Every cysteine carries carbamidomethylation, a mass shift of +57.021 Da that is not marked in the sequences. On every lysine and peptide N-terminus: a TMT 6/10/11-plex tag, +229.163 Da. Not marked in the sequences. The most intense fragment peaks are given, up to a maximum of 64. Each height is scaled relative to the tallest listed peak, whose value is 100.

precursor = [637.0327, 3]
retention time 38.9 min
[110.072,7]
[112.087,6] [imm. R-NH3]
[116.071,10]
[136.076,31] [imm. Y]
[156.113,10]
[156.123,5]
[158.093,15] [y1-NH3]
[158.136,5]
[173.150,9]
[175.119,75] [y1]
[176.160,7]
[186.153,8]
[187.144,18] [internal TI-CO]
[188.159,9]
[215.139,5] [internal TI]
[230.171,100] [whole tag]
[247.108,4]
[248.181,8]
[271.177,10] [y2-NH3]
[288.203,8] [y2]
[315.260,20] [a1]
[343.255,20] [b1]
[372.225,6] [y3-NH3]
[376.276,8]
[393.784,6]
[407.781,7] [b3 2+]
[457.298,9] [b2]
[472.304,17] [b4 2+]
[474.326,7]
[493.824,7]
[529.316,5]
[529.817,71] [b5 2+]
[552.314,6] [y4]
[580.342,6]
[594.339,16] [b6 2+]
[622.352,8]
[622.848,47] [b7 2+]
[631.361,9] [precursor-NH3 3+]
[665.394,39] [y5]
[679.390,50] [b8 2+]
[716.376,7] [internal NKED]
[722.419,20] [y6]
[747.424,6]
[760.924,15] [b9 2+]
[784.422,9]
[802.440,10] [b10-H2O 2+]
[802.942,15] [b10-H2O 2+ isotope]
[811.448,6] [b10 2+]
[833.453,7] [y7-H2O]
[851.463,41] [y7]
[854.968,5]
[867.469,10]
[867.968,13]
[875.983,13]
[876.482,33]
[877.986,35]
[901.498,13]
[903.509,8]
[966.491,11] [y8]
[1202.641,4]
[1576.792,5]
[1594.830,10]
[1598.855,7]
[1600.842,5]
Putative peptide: LNKEDEGLYTIR
Probability correct: 99%
Could also be: none in contention
Molecular formula: C79[13C]8H143N19[15N]2O26; Matched intensity: 70%; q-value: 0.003; Organism: Mus musculus; Neutral mass: 1908.076 Da; Specificity: one end was not made by the enzyme; Residues whose order the peaks leave open: none

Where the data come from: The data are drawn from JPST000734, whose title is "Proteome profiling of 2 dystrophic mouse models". The analysed material came from Mus musculus. Sample conditions: strain: C57BL/6 background; material: tibialis anterior muscle; health: mixed: healthy and Duchenne muscular dystrophy models; time: 16 weeks of age; multiplexed genotypes: wild type, mdx, mdx52 (3 mice each); fraction: IEF fraction 63. Proteolysis was carried out with trypsin. The instrument in this experiment was Q Exactive; ions were fragmented by HCD.